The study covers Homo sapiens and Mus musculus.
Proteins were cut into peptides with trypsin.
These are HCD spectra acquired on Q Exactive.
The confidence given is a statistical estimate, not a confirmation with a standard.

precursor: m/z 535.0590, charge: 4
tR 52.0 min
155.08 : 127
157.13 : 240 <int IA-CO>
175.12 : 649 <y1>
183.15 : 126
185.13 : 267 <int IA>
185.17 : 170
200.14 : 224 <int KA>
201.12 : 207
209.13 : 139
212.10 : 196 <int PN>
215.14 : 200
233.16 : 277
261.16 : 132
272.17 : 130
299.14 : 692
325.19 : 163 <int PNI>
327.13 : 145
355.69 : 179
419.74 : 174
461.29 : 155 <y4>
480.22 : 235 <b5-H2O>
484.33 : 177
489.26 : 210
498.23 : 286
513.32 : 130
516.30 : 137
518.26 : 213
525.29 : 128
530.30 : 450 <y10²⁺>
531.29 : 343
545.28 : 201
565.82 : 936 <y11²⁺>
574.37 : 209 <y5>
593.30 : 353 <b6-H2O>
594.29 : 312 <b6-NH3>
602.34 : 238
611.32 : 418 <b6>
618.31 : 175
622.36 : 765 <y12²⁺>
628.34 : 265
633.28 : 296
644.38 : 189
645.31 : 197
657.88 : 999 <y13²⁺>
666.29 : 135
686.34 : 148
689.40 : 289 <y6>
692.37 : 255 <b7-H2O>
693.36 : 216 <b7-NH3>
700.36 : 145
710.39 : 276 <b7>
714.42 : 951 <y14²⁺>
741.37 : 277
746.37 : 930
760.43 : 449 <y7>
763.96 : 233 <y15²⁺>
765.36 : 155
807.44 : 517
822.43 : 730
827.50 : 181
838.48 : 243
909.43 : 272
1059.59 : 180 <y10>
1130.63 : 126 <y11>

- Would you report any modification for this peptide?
  No modification to report.

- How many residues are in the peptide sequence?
  Length: 21 residues.

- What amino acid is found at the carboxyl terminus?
  Residue: arginine (R).

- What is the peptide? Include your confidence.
  QASPNIVIALAGNKADLASKR, very strong, 99%

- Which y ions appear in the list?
  y1, y4, y5, y6, y7, y10, y11, y12, y13, y14 and y15.

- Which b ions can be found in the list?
  b6 and b7.

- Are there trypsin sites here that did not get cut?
  It contains 2, located after K14 and K20.